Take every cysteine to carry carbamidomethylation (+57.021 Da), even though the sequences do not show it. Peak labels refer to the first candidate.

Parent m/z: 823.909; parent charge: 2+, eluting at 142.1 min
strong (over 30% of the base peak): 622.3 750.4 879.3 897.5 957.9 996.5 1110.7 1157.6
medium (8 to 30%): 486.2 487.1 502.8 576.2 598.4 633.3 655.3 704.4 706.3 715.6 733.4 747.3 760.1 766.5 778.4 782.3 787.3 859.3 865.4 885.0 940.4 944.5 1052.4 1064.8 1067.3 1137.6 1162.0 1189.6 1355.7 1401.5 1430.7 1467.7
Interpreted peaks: 622.3 -> y(6)+, 750.4 -> y(7)+ +Q, 897.5 -> y(8)+ +F, 996.5 -> y(9)+ +V, 1355.7 -> y(12)+ +TEE, 760.1 -> y(13)++ +Y, 633.3 -> b(5)-H2O+, 733.4 -> b(6)-NH3+ or y(7)-NH3+
Hits:
1. QYTEEVFQGLYAAK (good)
Formula: C76H111N17O24; Theoretical neutral mass: 1645.7988 Da; Intensity explained: 36%; Bonds covered: 6 of 13; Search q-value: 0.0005; Residues the ladder does not order: T3-E5, G9-K14

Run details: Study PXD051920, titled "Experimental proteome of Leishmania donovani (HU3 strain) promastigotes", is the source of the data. The sample is from Leishmania donovani. Deep proteome profiling of Leishmania donovani HU3 promastigotes used for proteogenomic re-annotation of the genome, including new protein-coding genes, N-terminal extensions and post-translational modifications. A single cultured sample was digested by different procedures (S-Trap or in-gel, trypsin or chymotrypsin) and analysed by LC-MS/MS; there are no experimental groups. Experimental condition: strain: HU3; material: promastigote cells; time: mid-logarithmic growth phase; medium: RPMI with 10% fetal bovine serum and hemin. Proteins were digested with trypsin. The instrument used was LTQ Orbitrap Velos. MS2 resolution: low (0.5 m/z tolerance).